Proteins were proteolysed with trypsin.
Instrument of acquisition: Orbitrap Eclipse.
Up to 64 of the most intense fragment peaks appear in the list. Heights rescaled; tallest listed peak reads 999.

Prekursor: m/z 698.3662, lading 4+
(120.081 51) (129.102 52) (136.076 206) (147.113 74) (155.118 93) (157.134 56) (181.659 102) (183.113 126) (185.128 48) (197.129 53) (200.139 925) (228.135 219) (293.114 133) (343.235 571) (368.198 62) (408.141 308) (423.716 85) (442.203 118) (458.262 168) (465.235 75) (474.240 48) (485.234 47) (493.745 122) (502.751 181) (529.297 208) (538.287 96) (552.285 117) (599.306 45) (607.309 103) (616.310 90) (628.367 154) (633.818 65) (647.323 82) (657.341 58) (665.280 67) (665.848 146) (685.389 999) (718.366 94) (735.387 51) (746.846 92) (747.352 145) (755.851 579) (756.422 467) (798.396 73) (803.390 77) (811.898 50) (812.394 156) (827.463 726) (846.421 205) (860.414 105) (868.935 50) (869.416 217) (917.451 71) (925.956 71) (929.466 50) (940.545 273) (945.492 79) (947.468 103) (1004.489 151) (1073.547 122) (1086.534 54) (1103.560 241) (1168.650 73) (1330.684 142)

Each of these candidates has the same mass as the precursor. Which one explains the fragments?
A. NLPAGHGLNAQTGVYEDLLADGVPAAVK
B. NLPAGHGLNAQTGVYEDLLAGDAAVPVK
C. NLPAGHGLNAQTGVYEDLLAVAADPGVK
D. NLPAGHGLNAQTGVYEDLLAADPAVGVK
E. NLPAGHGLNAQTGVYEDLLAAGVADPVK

E = NLPAGHGLNAQTGVYEDLLAAGVADPVK. b and y ion matches: 15 for A, 16 for B, 15 for C, 16 for D and 20 for E.

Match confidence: 0.99
Fragment annotation:
685.389 → y(7)
200.139 → a(2)
827.463 → y(9)
343.235 → y(3)
756.422 → y(8)
408.141 → int YED
940.545 → y(10)
228.135 → b(2)
869.416 → b(17)++
529.297 → y(5)
136.076 → imm(Y)
458.262 → y(4)
628.367 → y(6)
665.848 → b(14)++
1330.684 → b(14)
293.114 → int YE
1073.547 → b(11)
860.414 → b(17)-H2O++
607.309 → b(13)-H2O++
616.310 → b(13)++
647.323 → b(7)
945.492 → b(10)
803.390 → b(16)-NH3++
147.113 → y(1)
1168.650 → y(12)
925.956 → b(18)++
917.451 → b(18)-NH3++
657.341 → b(14)-NH3++
157.134 → int LA-CO
197.129 → int PV
129.102 → y(1)-H2O
811.898 → b(16)++
185.128 → int LA